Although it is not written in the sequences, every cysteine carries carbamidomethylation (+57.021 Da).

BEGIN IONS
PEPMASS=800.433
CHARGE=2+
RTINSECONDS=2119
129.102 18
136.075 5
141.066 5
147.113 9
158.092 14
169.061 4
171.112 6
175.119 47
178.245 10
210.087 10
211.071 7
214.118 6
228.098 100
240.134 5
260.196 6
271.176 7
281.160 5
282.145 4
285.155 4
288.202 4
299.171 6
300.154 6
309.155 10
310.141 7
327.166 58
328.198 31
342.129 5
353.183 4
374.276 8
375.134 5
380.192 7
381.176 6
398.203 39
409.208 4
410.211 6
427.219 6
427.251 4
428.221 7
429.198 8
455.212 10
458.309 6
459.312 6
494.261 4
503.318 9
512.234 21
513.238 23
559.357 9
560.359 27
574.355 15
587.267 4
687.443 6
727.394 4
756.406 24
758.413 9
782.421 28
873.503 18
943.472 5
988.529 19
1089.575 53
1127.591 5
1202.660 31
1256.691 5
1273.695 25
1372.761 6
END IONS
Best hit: (ac)-ANVALTDGEIAEKVK (unlikely)
Neutral mass: 1598.851 Da
Fragment matches: 129.102 is y1-18, 147.113 is y1, 171.112 is VA internal, 210.087 is b2-18, 211.071 is b2-17, 214.118 is NV internal, 228.098 is b2, 282.145 is GEI-18 internal, 285.155 is NVA internal, 299.171 is a3, 300.154 is GEI internal, 309.155 is b3-18, 310.141 is b3-17, 327.166 is b3, 374.276 is y3, 380.192 is b4-18, 381.176 is b4-17, 398.203 is b4, 494.261 is b5-17, 503.318 is y4, 574.355 is y5, 687.443 is y6, 873.503 is y8, 988.529 is y9, 1089.575 is y10, 1202.660 is y11, 1273.695 is y12, 1372.761 is y13

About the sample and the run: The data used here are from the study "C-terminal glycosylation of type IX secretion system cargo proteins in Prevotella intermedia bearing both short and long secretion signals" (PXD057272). The sample was obtained from Prevotella intermedia ATCC 25611 = DSM 20706. Recorded for this sample: strain: ATCC 25611; medium: brain-heart infusion and tryptic soy broth with hemin, vitamin K and cysteine; time: 24 h growth. Protease: trypsin. Instrument for these spectra: Orbitrap Fusion Lumos.